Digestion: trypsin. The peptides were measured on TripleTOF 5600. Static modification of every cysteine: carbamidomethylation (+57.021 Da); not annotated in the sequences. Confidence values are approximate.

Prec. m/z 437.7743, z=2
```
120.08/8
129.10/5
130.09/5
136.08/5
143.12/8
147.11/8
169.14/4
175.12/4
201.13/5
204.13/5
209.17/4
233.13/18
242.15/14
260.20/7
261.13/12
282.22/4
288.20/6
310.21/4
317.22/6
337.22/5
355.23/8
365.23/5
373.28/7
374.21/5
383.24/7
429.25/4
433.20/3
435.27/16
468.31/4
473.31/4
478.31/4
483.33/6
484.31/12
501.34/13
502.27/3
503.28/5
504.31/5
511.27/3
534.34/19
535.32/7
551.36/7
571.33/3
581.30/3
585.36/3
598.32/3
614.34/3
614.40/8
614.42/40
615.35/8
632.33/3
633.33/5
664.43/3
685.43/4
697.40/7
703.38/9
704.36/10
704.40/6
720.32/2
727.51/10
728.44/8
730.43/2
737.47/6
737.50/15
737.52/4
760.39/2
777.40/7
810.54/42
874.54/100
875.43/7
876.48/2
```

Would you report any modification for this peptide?
Yes. Mods: oxidation on M1.

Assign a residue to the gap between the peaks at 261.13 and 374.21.
The residue mass of leucine or isoleucine (L/I) is 113.08, which matches the gap of 113.08.

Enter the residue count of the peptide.
Number of residues: 7.

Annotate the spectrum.
147.11 is y1 +K | 260.20 is y2 +L | 373.28 is y3 +L | 501.34 is y4 +Q | 614.42 is y5 +L | 727.51 is y6 +L | 261.13 is b2 +M[+15.9949]L | 374.21 is b3 +L | 502.27 is b4 +Q | 728.44 is b6 +LL | 129.10 is y1-H2O | 130.09 is y1-NH3 | 483.33 is y4-H2O | 484.31 is y4-NH3 | 310.21 is b3-CH4SO | 551.36 is b5-CH4SO | 598.32 is b5-NH3 | 233.13 is a2 | 355.23 is int LLQ

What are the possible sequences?
M[+15.9949]LLQLLK
Estimated confidence: 99%

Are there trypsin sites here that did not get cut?
No missed cleavages.

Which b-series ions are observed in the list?
b2, b3, b4 and b6.

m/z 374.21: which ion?
That peak, m/z 374.21, is b3: the first 3 residues (MLL), charge 1+.